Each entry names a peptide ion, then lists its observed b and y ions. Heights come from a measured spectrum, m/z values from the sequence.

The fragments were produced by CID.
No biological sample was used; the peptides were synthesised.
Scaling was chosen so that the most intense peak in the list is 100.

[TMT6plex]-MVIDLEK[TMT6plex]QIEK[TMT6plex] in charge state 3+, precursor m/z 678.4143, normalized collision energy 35
- 361.211|28 = b1
- 376.276|39 = y1
- 460.279|29 = b2
- 505.318|34 = y2
- 552.363|81 = y5++
- 573.363|17 = b3
- 616.884|14 = y6++
- 618.402|28 = y3
- 644.391|25 = b7++
- 673.426|39 = y7++
- 688.390|100 = b4
- 708.420|52 = b8++
- 730.940|22 = y8++
- 746.461|17 = y4
- 764.962|29 = b9++
- 787.482|30 = y9++
- 801.474|10 = b5
- 829.484|55 = b10++
- 837.016|66 = y10++
- 930.517|52 = b6
- 1103.719|3 = y5
- 1232.761|1 = y6
- 1287.775|1 = b7
- 1345.846|1 = y7
- 1415.833|2 = b8

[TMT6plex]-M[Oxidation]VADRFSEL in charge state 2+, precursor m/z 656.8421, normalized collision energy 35
- 261.145|3 = y2
- 348.177|3 = y3
- 377.206|14 = b1
- 409.723|18 = b5++
- 419.209|1 = y7++
- 468.743|3 = y8++
- 476.274|9 = b2
- 483.257|19 = b6++
- 495.245|14 = y4
- 526.773|19 = b7++
- 547.311|12 = b3
- 591.295|100 = b8++
- 651.346|39 = y5
- 662.338|45 = b4
- 766.373|11 = y6
- 818.439|3 = b5
- 837.410|19 = y7
- 936.479|32 = y8
- 1052.540|1 = b7

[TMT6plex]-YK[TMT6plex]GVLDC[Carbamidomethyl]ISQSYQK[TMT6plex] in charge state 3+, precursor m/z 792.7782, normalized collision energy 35
- 375.749|3 = b2++
- 376.276|22 = y1
- 393.234|1 = b1
- 404.260|6 = b3++
- 453.794|12 = b4++
- 485.264|3 = y6++
- 504.334|21 = y2
- 510.336|15 = b5++
- 567.850|100 = b6++
- 621.821|3 = y8++
- 647.865|74 = b7++
- 667.398|29 = y3
- 679.335|3 = y9++
- 704.407|51 = b8++
- 735.877|3 = y10++
- 747.923|28 = b9++
- 750.491|6 = b2
- 754.430|49 = y4
- 807.513|1 = b3
- 811.952|38 = b10++
- 855.468|35 = b11++
- 882.488|13 = y5
- 906.581|6 = b4
- 937.000|7 = b12++
- 969.520|44 = y6
- 992.551|6 = y13++
- 1001.029|10 = b13++
- 1019.665|4 = b5
- 1082.604|7 = y7
- 1134.692|7 = b6
- 1242.635|26 = y8
- 1294.723|1 = b7
- 1357.662|3 = y9
- 1407.807|6 = b8
- 1470.746|3 = y10
- 1494.839|1 = b9